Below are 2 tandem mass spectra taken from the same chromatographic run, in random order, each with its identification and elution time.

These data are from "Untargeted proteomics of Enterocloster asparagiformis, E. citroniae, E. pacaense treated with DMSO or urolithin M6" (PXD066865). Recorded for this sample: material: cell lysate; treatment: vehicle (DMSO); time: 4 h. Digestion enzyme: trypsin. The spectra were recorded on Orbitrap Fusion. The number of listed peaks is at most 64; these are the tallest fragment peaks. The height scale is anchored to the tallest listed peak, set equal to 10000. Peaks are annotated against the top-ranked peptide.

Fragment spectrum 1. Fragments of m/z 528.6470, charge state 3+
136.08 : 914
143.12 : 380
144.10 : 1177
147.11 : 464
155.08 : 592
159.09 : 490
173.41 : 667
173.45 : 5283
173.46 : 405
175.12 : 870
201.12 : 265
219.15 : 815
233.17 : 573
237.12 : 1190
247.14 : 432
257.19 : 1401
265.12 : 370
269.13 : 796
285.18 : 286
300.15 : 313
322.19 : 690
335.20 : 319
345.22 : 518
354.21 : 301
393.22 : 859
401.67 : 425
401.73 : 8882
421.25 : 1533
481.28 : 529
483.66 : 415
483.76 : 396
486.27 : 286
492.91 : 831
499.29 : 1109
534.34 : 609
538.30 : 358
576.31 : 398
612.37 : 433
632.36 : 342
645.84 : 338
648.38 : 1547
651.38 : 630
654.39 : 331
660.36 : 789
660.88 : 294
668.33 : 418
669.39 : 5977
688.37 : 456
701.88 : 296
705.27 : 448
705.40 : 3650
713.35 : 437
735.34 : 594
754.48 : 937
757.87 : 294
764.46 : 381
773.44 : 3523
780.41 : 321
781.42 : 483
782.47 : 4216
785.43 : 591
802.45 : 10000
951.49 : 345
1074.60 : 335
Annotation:
155.08 int. PG
175.12 y1
219.15 int. VF-28
247.14 int. VF
269.13 int. PGN
300.15 int. GLE
322.19 y2
335.20 b7^2+
393.22 y7-17^2+
401.73 y7^2+
421.25 y3
481.28 b5-18
499.29 b5
534.34 y4
612.37 b6
648.38 y5
651.38 b7-18
669.39 b7
688.37 y6-17
705.40 y6
754.48 a8
764.46 b8-18
782.47 b8
785.43 y7-17
802.45 y7
Peptide call: KAGLELGIPGNLVFR - firm, 99%
Elution time: 115.0 minutes

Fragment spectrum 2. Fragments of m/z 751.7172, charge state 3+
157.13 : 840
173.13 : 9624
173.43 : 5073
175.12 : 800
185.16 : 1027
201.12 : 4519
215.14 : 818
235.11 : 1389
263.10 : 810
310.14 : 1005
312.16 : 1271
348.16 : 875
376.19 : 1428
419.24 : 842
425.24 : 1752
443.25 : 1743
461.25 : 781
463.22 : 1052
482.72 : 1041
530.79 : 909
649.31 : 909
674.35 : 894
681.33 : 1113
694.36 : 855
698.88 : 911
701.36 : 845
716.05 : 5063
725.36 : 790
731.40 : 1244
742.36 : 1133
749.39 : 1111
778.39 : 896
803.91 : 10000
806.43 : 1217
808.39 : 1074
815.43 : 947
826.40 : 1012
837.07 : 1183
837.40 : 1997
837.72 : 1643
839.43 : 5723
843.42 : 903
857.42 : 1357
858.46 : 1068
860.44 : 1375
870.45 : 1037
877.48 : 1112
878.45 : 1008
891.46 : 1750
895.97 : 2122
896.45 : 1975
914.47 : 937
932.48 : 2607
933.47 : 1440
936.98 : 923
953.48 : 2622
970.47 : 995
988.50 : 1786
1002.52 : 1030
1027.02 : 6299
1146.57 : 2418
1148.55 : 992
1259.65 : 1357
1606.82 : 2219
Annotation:
173.13 a2
201.12 b2
235.11 int. FD-28
263.10 int. FD
348.16 int. PSY
376.19 int. FDI
463.22 b4
731.40 y6
803.91 y14^2+
839.43 y15^2+
843.42 y7-17
860.44 y7
895.97 y16^2+
953.48 y17^2+
988.50 y8
1027.02 y18^2+
1146.57 y10
1259.65 y11
1606.82 y14
Peptide call: TVFDIAPSYLSAQEGEELRK - firm, 99%
Elution time: 110.1 minutes